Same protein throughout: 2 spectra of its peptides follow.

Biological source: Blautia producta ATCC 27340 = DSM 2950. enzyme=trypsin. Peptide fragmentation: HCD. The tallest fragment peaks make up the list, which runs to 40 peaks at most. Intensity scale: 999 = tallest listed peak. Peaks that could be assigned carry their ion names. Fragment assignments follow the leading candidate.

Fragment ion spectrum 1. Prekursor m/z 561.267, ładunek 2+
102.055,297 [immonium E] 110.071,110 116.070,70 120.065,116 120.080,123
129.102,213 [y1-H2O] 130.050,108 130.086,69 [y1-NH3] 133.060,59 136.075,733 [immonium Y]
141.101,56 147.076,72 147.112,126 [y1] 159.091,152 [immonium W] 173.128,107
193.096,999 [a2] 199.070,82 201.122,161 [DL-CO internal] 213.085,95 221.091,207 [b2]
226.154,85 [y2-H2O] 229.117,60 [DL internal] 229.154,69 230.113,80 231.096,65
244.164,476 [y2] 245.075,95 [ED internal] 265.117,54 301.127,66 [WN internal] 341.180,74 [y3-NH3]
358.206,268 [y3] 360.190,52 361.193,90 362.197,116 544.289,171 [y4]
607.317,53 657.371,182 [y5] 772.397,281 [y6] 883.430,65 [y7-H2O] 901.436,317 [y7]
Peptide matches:
1. GYEDLWNPK [high]

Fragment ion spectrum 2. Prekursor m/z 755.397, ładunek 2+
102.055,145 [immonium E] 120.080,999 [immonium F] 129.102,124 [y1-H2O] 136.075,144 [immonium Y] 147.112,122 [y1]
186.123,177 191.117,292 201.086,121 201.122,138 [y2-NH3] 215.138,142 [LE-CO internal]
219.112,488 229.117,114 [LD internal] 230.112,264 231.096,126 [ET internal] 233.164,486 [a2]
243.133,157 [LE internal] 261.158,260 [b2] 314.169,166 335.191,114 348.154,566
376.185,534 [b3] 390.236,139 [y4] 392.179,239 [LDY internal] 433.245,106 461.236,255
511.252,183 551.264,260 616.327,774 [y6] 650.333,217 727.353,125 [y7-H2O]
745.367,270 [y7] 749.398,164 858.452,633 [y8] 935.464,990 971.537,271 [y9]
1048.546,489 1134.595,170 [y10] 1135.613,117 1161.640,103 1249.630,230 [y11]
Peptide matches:
1. FLDYILEPETAAK [high]

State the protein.
Spermidine/putrescine ABC transporter substrate-binding protein (GXM18_28525, A0ABX6JG16).

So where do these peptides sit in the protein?
GYEDLWNPK (153-161), FLDYILEPETAAK (277-289).

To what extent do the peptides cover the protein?
Sequence coverage is 6% (22 of 346 residues).